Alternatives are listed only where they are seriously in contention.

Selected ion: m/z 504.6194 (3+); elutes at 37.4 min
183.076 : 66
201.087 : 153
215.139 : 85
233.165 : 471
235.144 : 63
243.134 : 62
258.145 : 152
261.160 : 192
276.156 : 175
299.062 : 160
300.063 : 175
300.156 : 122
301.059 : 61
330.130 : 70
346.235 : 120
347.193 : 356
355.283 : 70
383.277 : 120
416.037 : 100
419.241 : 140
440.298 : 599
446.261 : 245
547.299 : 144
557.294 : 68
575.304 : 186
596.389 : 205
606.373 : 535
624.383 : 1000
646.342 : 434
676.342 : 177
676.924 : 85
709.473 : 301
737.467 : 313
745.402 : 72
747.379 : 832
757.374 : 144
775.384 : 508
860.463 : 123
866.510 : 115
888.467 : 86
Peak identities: y2 276.16, y3 347.19, y4 446.26, y5 575.30, y6 646.34, y7 775.38, y8 888.47, b3 383.28, b4 440.30, b6 624.38, b7 737.47, b8 866.51, y2-H2O 258.15, y5-H2O 557.29, y7-H2O 757.37, b6-H2O 606.37, a3 355.28, a6 596.39, a7 709.47, EA-H2O internal 183.08, EA internal 201.09, IE-CO internal 215.14, IE internal 243.13, AEV internal 300.16, EAE internal 330.13
Proposed sequence: RIIGPSIEAEVAEK, probability 99%
Modified residues: none; Chemical formula: C66H114N18O22; Precursor mass error: +0.6 ppm; Backbone bonds with an ion: 9 of 13; Source protein: Trigger factor (tig, Q8KB57); Location: 56-69; Species: Chlorobaculum tepidum; Measured neutral mass: 1510.836 Da; Order not shown by the fragments: R1-I3, P5-S6, E13-K14

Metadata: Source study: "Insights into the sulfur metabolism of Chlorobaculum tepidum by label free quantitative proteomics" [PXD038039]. The biological material was derived from Chlorobaculum tepidum TLS. Sample details: material: extracellular sulfur globules; time: 40 hours post incubation. Digestion protease: trypsin. Method used for fragmentation: HCD.